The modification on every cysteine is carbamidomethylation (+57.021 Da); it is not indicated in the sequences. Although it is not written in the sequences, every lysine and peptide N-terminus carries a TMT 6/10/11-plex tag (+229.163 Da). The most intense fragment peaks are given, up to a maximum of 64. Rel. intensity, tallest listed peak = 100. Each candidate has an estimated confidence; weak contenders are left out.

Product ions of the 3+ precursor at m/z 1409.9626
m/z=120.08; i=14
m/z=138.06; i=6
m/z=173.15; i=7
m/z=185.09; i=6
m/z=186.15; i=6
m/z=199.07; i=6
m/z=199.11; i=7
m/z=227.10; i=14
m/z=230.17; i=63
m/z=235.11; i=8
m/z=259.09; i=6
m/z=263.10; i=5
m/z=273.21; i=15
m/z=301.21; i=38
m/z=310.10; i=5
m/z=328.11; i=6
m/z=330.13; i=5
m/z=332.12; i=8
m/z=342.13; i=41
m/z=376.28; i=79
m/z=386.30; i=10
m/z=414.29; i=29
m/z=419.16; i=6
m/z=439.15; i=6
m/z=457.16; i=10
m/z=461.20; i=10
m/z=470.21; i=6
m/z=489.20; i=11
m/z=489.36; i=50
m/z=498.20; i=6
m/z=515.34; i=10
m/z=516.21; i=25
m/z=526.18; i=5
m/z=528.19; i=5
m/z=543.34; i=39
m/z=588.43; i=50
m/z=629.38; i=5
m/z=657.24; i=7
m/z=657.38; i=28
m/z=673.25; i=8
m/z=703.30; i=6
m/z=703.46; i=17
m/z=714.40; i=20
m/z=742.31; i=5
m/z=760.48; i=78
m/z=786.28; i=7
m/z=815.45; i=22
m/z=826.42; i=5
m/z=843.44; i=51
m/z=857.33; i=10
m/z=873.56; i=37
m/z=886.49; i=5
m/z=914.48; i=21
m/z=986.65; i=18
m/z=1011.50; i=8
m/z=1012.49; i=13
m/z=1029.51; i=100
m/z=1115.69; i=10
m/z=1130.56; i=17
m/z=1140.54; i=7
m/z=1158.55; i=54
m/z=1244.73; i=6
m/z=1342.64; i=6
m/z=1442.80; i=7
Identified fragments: 120.08 = immonium F; 185.09 = internal PS; 199.11 = internal EP-CO; 227.10 = internal EP; 230.17 = cleaved tag; 235.11 = internal SF; 259.09 = internal EE; 263.10 = internal DF; 273.21 = a1; 301.21 = b1; 330.13 = internal VDD; 342.13 = internal DEP; 376.28 = y1; 386.30 = a2; 414.29 = b2; 457.16 = internal DPED; 461.20 = internal EPSF; 489.20 = internal PEDF; 489.36 = y2; 515.34 = a3; 543.34 = b3; 588.43 = y3; 629.38 = a4; 657.38 = b4; 703.30 = internal PEDFVD; 703.46 = y4; 714.40 = b5; 760.48 = y5; 815.45 = a6; 826.42 = b6-NH3; 843.44 = b6; 873.56 = y6; 886.49 = a7; 914.48 = b7; 986.65 = y7; 1011.50 = b8-H2O; 1012.49 = b8-NH3; 1029.51 = b8; 1115.69 = y8; 1130.56 = a9; 1140.54 = b9-H2O; 1158.55 = b9; 1244.73 = y9; 1342.64 = b11; 1442.80 = y11-H3PO4
Best hit: ALENGEADEPSFS[Phospho]DPEDFVDDVS[Phospho]EEELLGDVLK (confidence 0.75); or ALENGEADEPS[Phospho]FSDPEDFVDDVS[Phospho]EEELLGDVLK (confidence 0.20)
Protein: Eukaryotic translation initiation factor 3 subunit B (Eif3b, Q8JZQ9)
Protein positions: 131-163
Protein's organism: Mus musculus
Precursor neutral mass: 4226.866 Da

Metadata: Taxon: Mus musculus.